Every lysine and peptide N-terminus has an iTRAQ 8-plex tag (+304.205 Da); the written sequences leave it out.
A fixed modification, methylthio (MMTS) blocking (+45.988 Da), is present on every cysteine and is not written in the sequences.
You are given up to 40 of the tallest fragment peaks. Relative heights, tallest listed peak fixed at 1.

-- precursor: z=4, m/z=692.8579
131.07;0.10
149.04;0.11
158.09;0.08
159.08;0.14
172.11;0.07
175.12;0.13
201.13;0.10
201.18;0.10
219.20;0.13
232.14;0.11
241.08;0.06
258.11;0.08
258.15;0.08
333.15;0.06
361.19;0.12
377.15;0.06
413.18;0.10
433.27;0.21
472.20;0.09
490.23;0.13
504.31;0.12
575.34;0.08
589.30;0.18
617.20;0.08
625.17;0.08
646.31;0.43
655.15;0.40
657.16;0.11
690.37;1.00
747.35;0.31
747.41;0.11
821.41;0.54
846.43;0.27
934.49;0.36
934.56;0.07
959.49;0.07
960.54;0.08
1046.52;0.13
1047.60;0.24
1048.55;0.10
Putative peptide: QAADMILLDDNFASIVTGVEEGR
Certainty: very high
Modifications: only the fixed ones; Precursor error: +0.7 ppm; Intensity explained: 65%; Bond coverage: 15 of 22; Neutral mass: 2767.402 Da
Fragment assignments:
- 175.12: y1
- 232.14: y2
- 258.11: int AAD
- 333.15: int NFA
- 361.19: y3
- 377.15: int DNF
- 433.27: b1
- 490.23: y4
- 504.31: b2
- 575.34: b3
- 589.30: y5
- 646.31: y6
- 690.37: b4
- 747.35: y7
- 821.41: b5
- 846.43: y8
- 934.49: b6
- 1047.60: b7

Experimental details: The specimen is from Homo sapiens. Sample details: strain: Calu-3; material: cells. Protein digestion was performed with trypsin. Which instrument? TripleTOF 5600.